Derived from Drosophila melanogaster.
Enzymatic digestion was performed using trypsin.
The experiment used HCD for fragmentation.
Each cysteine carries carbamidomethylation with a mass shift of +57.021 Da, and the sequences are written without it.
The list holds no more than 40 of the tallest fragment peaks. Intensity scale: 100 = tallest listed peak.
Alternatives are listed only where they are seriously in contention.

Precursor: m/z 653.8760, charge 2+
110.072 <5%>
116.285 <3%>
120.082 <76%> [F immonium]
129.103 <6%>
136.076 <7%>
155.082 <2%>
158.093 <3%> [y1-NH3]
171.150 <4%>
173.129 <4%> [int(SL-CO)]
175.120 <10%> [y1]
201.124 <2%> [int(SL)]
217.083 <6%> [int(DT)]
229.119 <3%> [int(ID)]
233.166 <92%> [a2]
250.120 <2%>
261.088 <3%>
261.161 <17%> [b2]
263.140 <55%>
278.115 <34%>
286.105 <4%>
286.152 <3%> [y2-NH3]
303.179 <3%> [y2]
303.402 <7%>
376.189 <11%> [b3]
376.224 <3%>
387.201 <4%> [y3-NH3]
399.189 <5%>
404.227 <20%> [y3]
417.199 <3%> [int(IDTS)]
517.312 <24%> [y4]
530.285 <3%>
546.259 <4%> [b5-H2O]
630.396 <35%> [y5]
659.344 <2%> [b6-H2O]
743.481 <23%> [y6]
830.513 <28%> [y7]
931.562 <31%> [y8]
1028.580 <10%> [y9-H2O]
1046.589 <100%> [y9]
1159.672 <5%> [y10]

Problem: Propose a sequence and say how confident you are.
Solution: FIDTSLLITQR
Posterior probability: 0.99
Other possibilities: nothing close

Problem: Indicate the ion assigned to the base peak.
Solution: At m/z 1046.589 the ion is y9, which denotes the last 9 residues (DTSLLITQR), charge 1+.

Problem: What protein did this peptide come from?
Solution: Mitochondrial import inner membrane translocase subunit Tim8 (Tim8, Q9Y1A3), residues 65 to 75.

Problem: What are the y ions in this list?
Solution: y1, y2, y3, y4, y5, y6, y7, y8, y9 and y10.